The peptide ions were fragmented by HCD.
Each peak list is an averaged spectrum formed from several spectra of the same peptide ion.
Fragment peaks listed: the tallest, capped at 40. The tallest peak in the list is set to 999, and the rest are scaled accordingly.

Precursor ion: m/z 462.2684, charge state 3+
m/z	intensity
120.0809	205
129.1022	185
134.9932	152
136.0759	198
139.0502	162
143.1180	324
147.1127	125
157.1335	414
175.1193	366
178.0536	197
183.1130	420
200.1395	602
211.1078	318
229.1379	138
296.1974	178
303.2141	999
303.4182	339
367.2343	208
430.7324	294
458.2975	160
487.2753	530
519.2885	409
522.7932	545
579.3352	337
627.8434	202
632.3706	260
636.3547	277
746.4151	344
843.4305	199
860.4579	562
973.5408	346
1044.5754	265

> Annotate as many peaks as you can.
- y(1), 175.12
- y(2), 303.21
- y(4), 519.29
- y(5), 632.37
- y(6), 746.42
- y(7), 860.46
- y(7)++, 430.73
- y(8), 973.54
- y(8)++, 487.28
- y(9), 1044.58
- y(9)++, 522.79
- y(10)++, 579.34
- y(11)++, 636.35
- y(7)-NH3, 843.43
- y(11)-NH3++, 627.84
- b(2)-NH3, 211.11
- a(2), 200.14

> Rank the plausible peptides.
{"INLALNNLTDKR": "99%"}

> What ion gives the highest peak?
The m/z 303.2141 peak is y(2), meaning the last 2 residues (KR), charge 1+.

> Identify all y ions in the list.
y1, y2, y4, y5, y6, y7, y8, y9, y10 and y11.